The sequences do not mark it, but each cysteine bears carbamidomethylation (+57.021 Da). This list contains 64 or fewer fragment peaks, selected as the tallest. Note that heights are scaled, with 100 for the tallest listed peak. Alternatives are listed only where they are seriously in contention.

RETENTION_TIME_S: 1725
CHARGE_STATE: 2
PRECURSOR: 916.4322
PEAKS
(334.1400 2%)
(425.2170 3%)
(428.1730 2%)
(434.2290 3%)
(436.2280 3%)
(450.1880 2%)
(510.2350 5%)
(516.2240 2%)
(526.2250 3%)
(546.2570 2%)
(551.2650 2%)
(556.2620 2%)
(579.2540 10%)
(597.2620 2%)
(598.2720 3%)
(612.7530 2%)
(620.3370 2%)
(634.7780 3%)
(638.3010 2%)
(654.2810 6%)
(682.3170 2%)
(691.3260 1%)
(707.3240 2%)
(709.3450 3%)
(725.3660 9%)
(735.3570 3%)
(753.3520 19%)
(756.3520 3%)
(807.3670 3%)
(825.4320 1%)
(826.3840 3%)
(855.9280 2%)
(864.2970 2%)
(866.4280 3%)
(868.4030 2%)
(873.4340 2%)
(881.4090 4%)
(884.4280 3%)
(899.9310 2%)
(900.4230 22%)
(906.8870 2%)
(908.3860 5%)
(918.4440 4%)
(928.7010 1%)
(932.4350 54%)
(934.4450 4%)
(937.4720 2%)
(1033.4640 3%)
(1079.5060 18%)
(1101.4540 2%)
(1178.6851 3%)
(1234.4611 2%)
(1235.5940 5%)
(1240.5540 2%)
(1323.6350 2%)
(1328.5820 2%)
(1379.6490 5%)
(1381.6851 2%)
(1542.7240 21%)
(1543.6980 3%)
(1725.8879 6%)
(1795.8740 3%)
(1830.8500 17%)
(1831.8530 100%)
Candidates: {"AFAYGSGVFPQSDATASR": "almost certain, 99%"}
Elemental formula: C81H118N22O27
Observed mass: 1830.850 Da
Stretches of unproven order: A1-F2, P10-Q11, S12-A14, T15-R18
What each peak is: 428.1730: internal-PQSD; 434.2290: y4; 510.2350: b5; 579.2540: b6-H2O; 597.2620: b6; 654.2810: b7; 707.3240: y7; 735.3570: b8-H2O; 753.3520: b8; 807.3670: y16(2+); 900.4230: b9; 932.4350: y9; 1079.5060: y10; 1235.5940: y12; 1379.6490: y14; 1542.7240: y15; 1831.8530: prec

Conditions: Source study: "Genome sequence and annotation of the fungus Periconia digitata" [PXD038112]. Taxon: Periconia digitata. Experimental condition: strain: Y3 (CNCM I-4278); material: mycelium. Proteins were subjected to digestion with trypsin. Instrument = timsTOF Pro.